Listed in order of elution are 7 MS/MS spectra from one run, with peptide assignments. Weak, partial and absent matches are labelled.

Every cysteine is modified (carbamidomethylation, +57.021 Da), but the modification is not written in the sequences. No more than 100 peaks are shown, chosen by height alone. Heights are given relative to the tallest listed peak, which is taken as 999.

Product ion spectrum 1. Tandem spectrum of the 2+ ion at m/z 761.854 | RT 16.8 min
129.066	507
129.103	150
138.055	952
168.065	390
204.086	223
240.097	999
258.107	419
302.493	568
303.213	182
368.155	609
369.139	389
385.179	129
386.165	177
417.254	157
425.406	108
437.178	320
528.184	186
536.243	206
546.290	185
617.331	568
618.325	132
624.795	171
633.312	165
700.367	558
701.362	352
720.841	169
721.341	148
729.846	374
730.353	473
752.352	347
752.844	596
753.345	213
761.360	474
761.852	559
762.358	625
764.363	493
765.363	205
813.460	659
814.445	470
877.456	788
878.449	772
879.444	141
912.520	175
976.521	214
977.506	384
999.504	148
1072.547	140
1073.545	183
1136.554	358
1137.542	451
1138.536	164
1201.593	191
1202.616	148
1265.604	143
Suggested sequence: unknown

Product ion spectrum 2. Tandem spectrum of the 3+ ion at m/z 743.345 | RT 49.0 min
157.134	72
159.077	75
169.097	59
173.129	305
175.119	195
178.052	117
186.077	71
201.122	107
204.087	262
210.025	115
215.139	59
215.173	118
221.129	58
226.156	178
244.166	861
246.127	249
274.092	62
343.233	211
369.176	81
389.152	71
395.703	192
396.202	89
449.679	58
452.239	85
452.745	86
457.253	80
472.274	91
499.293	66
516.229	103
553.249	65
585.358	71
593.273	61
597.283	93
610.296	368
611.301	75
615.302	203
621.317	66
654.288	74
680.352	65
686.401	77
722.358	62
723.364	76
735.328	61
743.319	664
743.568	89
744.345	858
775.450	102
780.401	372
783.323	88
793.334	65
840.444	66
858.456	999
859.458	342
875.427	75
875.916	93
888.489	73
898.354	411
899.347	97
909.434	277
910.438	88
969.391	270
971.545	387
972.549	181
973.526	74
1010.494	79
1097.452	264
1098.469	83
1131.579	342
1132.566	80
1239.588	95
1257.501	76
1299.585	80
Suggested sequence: K[Methyl]CSYTEDAQCIDGTIEVPK - likely; KCSYTE[Methyl]DAQCIDGTIEVPK - unlikely
The site of the modification is ambiguous.
Fragment annotation, assuming the first:
244.166 → y(2)
343.233 → y(3)
472.274 → y(4)
585.358 → y(5)
686.401 → y(6)
858.456 → y(8)
971.545 → y(9)
1131.579 → y(10)
723.364 → y(13) 2+
553.249 → b(4)
654.288 → b(5)
783.323 → b(6)
898.354 → b(7)
449.679 → b(7) 2+
969.391 → b(8)
1097.452 → b(9)
1257.501 → b(10)
226.156 → y(2)-H2O
840.444 → y(8)-H2O
621.317 → y(11)-H2O 2+
159.077 → internal GT
215.139 → internal TI
859.458 → y(8) isotope
972.549 → y(9) isotope

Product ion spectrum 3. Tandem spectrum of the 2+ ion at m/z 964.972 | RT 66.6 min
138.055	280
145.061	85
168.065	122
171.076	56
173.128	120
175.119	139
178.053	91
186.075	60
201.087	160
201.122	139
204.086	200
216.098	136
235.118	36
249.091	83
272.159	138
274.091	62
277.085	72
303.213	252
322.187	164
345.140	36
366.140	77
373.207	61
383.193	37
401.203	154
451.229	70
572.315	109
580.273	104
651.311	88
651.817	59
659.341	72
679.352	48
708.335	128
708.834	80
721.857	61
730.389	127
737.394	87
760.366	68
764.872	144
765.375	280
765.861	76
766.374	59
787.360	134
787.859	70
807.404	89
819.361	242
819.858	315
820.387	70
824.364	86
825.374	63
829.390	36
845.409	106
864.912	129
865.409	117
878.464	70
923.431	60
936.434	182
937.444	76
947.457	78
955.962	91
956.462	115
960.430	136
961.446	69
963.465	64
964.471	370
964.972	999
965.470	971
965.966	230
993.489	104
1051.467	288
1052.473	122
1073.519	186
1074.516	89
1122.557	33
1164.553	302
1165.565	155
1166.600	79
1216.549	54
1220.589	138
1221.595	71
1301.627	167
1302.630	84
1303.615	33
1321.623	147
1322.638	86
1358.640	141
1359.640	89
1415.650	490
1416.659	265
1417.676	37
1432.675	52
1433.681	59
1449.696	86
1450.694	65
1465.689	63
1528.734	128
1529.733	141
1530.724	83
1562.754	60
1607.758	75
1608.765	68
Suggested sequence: SLAELGGHLDQ[Deamidated]QVEEFR - probable
Calculated monoisotopic mass: 1927.9276 Da | Taxon: Homo sapiens | Residues whose order the peaks leave open: S1-L2
Fragment annotation:
175.119 → y(1)
322.187 → y(2)
451.229 → y(3)
580.273 → y(4)
679.352 → y(5)
807.404 → y(6)
936.434 → y(7)
1051.467 → y(8)
1164.553 → y(9)
1301.627 → y(10)
651.311 → y(10) 2+
1358.640 → y(11)
1415.650 → y(12)
708.335 → y(12) 2+
1528.734 → y(13)
764.872 → y(13) 2+
829.390 → y(14) 2+
864.912 → y(15) 2+
201.122 → b(2)
272.159 → b(3)
401.203 → b(4)
765.375 → b(8)
383.193 → b(8) 2+
878.464 → b(9)
993.489 → b(10)
1122.557 → b(11)
1607.758 → b(15)
820.387 → y(14)-H2O 2+
173.128 → a(2)
373.207 → a(4)
737.394 → a(8)
955.962 → p-H2O 2+
964.972 → p 2+
201.087 → internal AE
651.817 → y(10) 2+ isotope
708.834 → y(12) 2+ isotope
766.374 → b(8) isotope
865.409 → y(15) 2+ isotope
937.444 → y(7) isotope
956.462 → p-H2O 2+ isotope
965.470 → p 2+ isotope
965.966 → p 2+ 2nd isotope
1052.473 → y(8) isotope
1165.565 → y(9) isotope
1302.630 → y(10) isotope
1359.640 → y(11) isotope
1416.659 → y(12) isotope
1529.733 → y(13) isotope
1530.724 → y(13) 2nd isotope
1608.765 → b(15) isotope

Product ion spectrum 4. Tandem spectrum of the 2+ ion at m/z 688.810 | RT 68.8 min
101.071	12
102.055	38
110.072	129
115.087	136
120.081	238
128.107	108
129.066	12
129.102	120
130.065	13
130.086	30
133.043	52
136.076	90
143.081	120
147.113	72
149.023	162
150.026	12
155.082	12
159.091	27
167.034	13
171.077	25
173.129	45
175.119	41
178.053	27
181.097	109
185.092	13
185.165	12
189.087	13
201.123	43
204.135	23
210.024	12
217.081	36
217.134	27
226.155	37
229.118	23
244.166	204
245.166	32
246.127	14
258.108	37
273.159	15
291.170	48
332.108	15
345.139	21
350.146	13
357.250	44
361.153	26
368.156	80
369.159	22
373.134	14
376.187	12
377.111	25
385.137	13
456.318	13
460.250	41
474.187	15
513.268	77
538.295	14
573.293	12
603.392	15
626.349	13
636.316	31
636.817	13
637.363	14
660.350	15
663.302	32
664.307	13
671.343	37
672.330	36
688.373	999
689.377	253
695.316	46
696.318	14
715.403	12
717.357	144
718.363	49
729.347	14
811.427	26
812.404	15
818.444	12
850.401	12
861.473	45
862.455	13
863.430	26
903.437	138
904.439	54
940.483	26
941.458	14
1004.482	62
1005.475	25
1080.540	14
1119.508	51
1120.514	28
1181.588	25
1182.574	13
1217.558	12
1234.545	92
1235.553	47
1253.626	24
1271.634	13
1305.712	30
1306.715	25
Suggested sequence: AADDTWE[Dehydrated]PFASGK - likely; AADDTWEPFAS[Dehydrated]GK - unlikely
The site of the modification is ambiguous.
Taxon: Homo sapiens
Fragment annotation, assuming the first:
147.113 → y(1)
204.135 → y(2)
291.170 → y(3)
717.357 → y(7)
903.437 → y(8)
1004.482 → y(9)
1119.508 → y(10)
1234.545 → y(11)
143.081 → b(2)
258.108 → b(3)
373.134 → b(4)
474.187 → b(5)
129.102 → y(1)-H2O
130.086 → y(1)-NH3
273.159 → y(3)-H2O
115.087 → a(2)
345.139 → a(4)
332.108 → internal DDT
120.081 → Imm-F
159.091 → Imm-W
718.363 → y(7) isotope
904.439 → y(8) isotope
1120.514 → y(10) isotope
1235.553 → y(11) isotope

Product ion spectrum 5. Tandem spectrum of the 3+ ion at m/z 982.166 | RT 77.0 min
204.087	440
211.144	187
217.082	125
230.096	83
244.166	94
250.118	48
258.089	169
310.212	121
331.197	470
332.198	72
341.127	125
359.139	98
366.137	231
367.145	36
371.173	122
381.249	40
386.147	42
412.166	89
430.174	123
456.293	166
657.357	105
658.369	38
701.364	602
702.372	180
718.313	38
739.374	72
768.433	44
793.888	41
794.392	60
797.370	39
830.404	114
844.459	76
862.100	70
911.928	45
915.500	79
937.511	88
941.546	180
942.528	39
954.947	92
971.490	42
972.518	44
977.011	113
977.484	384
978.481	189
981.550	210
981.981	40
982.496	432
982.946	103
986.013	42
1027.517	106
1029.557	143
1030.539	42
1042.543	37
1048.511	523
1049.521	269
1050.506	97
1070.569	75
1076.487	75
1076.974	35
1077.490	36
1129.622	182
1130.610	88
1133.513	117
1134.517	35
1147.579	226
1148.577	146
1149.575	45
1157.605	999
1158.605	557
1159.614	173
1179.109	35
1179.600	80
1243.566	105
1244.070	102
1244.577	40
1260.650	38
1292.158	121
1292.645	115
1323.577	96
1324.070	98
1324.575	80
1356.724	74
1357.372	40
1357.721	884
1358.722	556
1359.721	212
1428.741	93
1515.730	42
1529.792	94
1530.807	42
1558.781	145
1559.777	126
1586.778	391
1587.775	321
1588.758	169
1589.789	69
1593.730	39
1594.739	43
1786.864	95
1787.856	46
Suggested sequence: SVLRPSQFGGQPCTAPLVAFQ[Deamidated]PCIPSK picked at isotope +1 - probable
Calculated monoisotopic mass: 2942.4783 Da | Taxon: Homo sapiens | Residues whose order the peaks leave open: S1-R4, P5-Q7, P12-C13, P22-I24, P25-K27
Fragment annotation:
331.197 → y(3)
701.364 → y(6)
830.404 → y(7)
977.484 → y(8)
1048.511 → y(9)
1147.579 → y(10)
1260.650 → y(11)
1357.721 → y(12)
1428.741 → y(13)
1529.792 → y(14)
1786.864 → y(16)
456.293 → b(4)
768.433 → b(7)
915.500 → b(8)
972.518 → b(9)
1029.557 → b(10)
1157.605 → b(11)
1515.730 → b(14)
1586.778 → b(15)
793.888 → b(15) 2+
1558.781 → a(15)
211.144 → internal PL
230.096 → internal PC-CO
258.089 → internal PC
310.212 → internal PLV
341.127 → internal PCT-H2O
359.139 → internal PCT
371.173 → internal PCI
381.249 → internal APLV
386.147 → internal QPC
430.174 → internal PCTA
657.357 → internal PLVAFQ[Deamidated]
332.198 → y(3) isotope
702.372 → y(6) isotope
794.392 → b(15) 2+ isotope
978.481 → y(8) isotope
1049.521 → y(9) isotope
1148.577 → y(10) isotope
1149.575 → y(10) 2nd isotope
1158.605 → b(11) isotope
1159.614 → b(11) 2nd isotope
1358.722 → y(12) isotope
1359.721 → y(12) 2nd isotope
1530.807 → y(14) isotope
1559.777 → a(15) isotope
1587.775 → b(15) isotope
1787.856 → y(16) isotope

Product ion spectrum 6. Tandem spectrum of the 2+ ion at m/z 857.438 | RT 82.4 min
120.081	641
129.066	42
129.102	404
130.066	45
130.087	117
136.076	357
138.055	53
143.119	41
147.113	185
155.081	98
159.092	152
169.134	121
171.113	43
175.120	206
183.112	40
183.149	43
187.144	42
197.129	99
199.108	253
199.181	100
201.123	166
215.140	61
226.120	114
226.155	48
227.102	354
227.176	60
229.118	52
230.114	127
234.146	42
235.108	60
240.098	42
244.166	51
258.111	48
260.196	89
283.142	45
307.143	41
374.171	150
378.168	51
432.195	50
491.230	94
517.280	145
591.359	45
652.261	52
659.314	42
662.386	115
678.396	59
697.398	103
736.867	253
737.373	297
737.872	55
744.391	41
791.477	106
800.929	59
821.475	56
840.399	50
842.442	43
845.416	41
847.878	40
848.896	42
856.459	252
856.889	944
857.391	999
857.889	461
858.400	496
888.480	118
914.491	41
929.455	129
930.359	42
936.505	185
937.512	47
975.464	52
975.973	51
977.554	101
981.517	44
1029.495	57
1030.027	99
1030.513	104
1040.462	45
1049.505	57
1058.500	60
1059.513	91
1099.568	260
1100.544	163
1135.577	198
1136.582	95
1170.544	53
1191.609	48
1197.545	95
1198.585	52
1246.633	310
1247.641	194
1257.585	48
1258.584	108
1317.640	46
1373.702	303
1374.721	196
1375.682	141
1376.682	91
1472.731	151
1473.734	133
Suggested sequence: AGIPEFYDYDVALIK - confident
Calculated monoisotopic mass: 1712.8661 Da | Taxon: Homo sapiens | Specificity: one end was not made by the enzyme | Residues whose order the peaks leave open: A1-G2, Y9-L13
Fragment annotation:
147.113 → y(1)
260.196 → y(2)
821.475 → y(7)
936.505 → y(8)
1099.568 → y(9)
1246.633 → y(10)
1375.682 → y(11)
1472.731 → y(12)
736.867 → y(12) 2+
129.066 → b(2)
129.102 → y(1)-H2O
130.087 → y(1)-NH3
374.171 → internal PEF
378.168 → internal YDV
652.261 → internal PEFYD
120.081 → Imm-F
136.076 → Imm-Y
737.373 → y(12) 2+ isotope
737.872 → y(12) 2+ 2nd isotope
937.512 → y(8) isotope
1247.641 → y(10) isotope
1376.682 → y(11) isotope
1473.734 → y(12) isotope

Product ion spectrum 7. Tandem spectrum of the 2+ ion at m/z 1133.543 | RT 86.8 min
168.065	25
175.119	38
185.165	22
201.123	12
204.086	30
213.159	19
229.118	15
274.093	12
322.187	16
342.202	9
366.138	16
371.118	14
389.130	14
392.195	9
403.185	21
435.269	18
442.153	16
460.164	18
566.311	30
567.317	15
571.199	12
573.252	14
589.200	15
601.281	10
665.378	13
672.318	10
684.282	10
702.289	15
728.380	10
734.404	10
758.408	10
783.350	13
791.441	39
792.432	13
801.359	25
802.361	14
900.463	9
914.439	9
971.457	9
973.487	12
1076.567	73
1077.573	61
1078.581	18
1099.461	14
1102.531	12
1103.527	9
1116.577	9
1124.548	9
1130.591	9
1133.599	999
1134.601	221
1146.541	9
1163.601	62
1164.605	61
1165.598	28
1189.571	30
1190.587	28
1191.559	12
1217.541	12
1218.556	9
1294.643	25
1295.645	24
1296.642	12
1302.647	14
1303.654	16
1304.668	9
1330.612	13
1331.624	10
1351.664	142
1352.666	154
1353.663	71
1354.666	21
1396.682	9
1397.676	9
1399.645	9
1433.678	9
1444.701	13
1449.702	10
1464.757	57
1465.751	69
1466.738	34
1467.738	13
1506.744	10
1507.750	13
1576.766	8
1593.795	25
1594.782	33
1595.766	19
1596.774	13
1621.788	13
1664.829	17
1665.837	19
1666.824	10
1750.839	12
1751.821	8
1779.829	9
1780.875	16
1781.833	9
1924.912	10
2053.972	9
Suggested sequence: IVEGSDAEIGMSPWQVMLFR picked at isotope +1 - probable
Calculated monoisotopic mass: 2264.0970 Da | Taxon: Homo sapiens | Residues whose order the peaks leave open: I1-V2, G4-D6, P13-Q15
Fragment annotation:
175.119 → y(1)
322.187 → y(2)
435.269 → y(3)
566.311 → y(4)
665.378 → y(5)
1076.567 → y(8)
1163.601 → y(9)
1294.643 → y(10)
1351.664 → y(11)
1464.757 → y(12)
1593.795 → y(13)
1664.829 → y(14)
213.159 → b(2)
342.202 → b(3)
601.281 → b(6)
672.318 → b(7)
801.359 → b(8)
914.439 → b(9)
971.457 → b(10)
1576.766 → y(13)-NH3
783.350 → b(8)-H2O
185.165 → a(2)
1124.548 → p-NH3 2+
389.130 → internal EGSD
567.317 → y(4) isotope
802.361 → b(8) isotope
1077.573 → y(8) isotope
1078.581 → y(8) 2nd isotope
1164.605 → y(9) isotope
1295.645 → y(10) isotope
1296.642 → y(10) 2nd isotope
1352.666 → y(11) isotope
1353.663 → y(11) 2nd isotope
1354.666 → y(11) 3rd isotope
1465.751 → y(12) isotope
1665.837 → y(14) isotope

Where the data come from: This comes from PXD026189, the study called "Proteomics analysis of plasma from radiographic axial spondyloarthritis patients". The biological material was derived from Homo sapiens. Recorded for this sample: material: depleted plasma; treatment: adalimumab; clinical group: axial spondyloarthritis, non-responder. Proteolysis: trypsin. Acquisition instrument: Q Exactive HF.